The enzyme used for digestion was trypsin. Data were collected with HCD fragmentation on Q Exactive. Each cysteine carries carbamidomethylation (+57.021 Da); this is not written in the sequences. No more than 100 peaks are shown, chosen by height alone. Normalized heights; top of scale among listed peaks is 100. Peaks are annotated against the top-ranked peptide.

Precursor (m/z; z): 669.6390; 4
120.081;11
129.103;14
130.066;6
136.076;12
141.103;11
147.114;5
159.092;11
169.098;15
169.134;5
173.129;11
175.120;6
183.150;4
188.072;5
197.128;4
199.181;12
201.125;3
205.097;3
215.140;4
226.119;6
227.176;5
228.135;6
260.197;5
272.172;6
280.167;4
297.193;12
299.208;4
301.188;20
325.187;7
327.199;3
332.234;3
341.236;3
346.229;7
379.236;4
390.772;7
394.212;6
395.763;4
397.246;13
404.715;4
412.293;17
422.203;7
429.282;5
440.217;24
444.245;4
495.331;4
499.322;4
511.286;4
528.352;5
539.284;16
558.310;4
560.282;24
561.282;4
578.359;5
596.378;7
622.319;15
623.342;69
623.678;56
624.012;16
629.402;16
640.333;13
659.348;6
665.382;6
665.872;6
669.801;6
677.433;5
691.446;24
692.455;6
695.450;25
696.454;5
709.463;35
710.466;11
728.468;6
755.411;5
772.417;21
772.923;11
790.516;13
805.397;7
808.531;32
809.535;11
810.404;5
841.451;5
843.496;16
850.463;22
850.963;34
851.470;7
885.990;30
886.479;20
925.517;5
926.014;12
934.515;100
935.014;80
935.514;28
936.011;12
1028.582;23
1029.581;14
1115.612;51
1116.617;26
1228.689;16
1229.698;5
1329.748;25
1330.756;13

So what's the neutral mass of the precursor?
In daltons, 2674.527, from (m/z − 1.00728) × 4.

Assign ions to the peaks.
ion	m/z
y1+	147.11
y3+	301.19
y4+	429.28
y5+	528.35
y6+	629.40
y7+	728.47
y8+	843.50
y10+	1028.58
y11+	1115.61
y11++	558.31
y12+	1228.69
y13+	1329.75
y13++	665.38
y15++	772.42
y17++	850.46
y18++	885.99
y19++	934.52
y19+++	623.34
y23+++	755.41
b3+	299.21
b4+	412.29
b7+	709.46
b8+	808.53
y1-H2O+	129.10
y17-H2O++	841.45
y19-H2O++	925.52
y19-NH3++	926.01
b3-H2O++	141.10
b7-H2O+	691.45
b7-H2O++	346.23
b8-H2O+	790.52
b8-H2O++	395.76
PA internal	169.10
PV-CO internal	169.13
VT-CO internal	173.13
PV internal	197.13
VT internal	201.13
TI internal	215.14
PAG internal	226.12
AGV internal	228.14
VPAG internal	325.19
PVTV internal	397.25
PAGVD internal	440.22
PAGVDV internal	539.28
y19+++ isotope	623.68
y19+++ 2nd isotope	624.01
b7-H2O+ isotope	692.46
b7+ isotope	710.47
y15++ isotope	772.92
b8+ isotope	809.54
y17++ isotope	850.96
y17++ 2nd isotope	851.47
y19++ isotope	935.01
y19++ 2nd isotope	935.51
y19++ 3rd isotope	936.01
y10+ isotope	1029.58
y11+ isotope	1116.62
y12+ isotope	1229.70
y13+ isotope	1330.76

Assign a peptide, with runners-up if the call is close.
IGKIPVTVPAGVDVTISGQDVTVKGPK (prob. 0.99)

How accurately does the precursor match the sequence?
0.0 ppm, based on a calculated m/z of 669.6390.

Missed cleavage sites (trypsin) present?
2 altogether: after K3 and K24.